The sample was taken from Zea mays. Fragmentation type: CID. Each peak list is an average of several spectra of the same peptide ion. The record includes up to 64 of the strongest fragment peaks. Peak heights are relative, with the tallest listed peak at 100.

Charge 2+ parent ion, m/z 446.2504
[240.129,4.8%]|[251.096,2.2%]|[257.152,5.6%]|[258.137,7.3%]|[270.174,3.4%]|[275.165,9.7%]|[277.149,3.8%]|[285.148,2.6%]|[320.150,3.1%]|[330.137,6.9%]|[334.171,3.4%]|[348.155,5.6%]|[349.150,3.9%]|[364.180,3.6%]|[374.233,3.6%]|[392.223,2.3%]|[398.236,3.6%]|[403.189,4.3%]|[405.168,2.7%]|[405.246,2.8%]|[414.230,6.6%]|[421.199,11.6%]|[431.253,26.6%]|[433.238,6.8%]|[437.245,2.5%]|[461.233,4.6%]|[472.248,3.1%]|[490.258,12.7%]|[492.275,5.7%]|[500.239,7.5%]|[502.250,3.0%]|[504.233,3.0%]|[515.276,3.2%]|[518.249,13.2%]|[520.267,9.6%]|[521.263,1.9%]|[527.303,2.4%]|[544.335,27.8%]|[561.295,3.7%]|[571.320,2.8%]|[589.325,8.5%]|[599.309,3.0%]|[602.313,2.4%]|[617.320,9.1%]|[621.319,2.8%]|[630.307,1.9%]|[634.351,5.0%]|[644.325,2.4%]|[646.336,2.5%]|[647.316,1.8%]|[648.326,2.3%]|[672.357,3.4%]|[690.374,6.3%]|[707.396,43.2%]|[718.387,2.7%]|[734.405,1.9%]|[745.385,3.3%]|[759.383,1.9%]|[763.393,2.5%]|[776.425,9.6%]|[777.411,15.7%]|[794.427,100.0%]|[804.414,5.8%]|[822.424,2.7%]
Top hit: PSYLGVQK [confident, 99%]
PTMs: none
Theoretical neutral mass: 890.4862 Da
Intensity explained: 80%
Backbone bonds with an ion: 7 of 7
Order taken from the database: none
Peak annotations: 251.096 is internal SY, 257.152 is y2-H2O, 258.137 is y2-NH3, 270.174 is internal LGV, 275.165 is y2, 277.149 is internal YL, 285.148 is internal GVQ, 320.150 is a3, 330.137 is b3-H2O, 334.171 is internal YLG, 348.155 is b3, 364.180 is internal SYL, 374.233 is y3, 398.236 is internal LGVQ, 414.230 is y4-NH3, 421.199 is internal SYLG, 431.253 is y4, 433.238 is a4, 437.245 is p-H2O²⁺, 461.233 is b4, 490.258 is a5, 500.239 is b5-H2O, 518.249 is b5, 527.303 is y5-NH3, 544.335 is y5, 589.325 is a6, 599.309 is b6-H2O, 617.320 is b6, 690.374 is y6-NH3, 707.396 is y6, 745.385 is b7, 776.425 is y7-H2O, 777.411 is y7-NH3, 794.427 is y7